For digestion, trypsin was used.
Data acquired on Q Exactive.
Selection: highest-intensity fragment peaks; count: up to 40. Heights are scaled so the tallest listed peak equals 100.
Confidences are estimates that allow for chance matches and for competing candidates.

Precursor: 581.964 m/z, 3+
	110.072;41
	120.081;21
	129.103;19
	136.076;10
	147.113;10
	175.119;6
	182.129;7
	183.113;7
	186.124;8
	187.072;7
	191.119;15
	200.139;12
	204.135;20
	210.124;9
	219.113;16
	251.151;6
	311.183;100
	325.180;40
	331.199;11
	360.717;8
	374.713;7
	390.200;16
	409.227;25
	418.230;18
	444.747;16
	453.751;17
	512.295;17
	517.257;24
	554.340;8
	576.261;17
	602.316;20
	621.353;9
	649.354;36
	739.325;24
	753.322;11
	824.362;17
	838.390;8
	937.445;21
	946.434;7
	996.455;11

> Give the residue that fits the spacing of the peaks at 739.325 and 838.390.
Here the gap is 99.065, a match for valine (V) with its residue mass of 99.068.

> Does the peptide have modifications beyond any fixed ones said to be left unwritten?
None to report.

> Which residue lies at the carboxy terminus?
Lysine, i.e. K.

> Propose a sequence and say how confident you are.
1. IRGQGHVSAVYGEGEGK (0.99)

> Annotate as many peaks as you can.
y1 (147.113), y2 (204.135), y4 (390.200), y6 (576.261), y7 (739.325), y8 (838.390), y10 (996.455), b5 (512.295), b6 (649.354), b6^2 (325.180), b7^2 (374.713), b8^2 (418.230), b9^2 (453.751), y1-H2O (129.103), y2-H2O (186.124), b8-H2O^2 (409.227), b9-H2O^2 (444.747), GE internal (187.072), immonium H (110.072), immonium Y (136.076)

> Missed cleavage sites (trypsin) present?
1, after R2.

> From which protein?
glutamate-5-semialdehyde dehydrogenase (pro-3, Q1K6U2), residues 419 to 435.

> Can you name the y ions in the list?
y1, y2, y4, y6, y7, y8 and y10.

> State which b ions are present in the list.
b5, b6, b7, b8 and b9.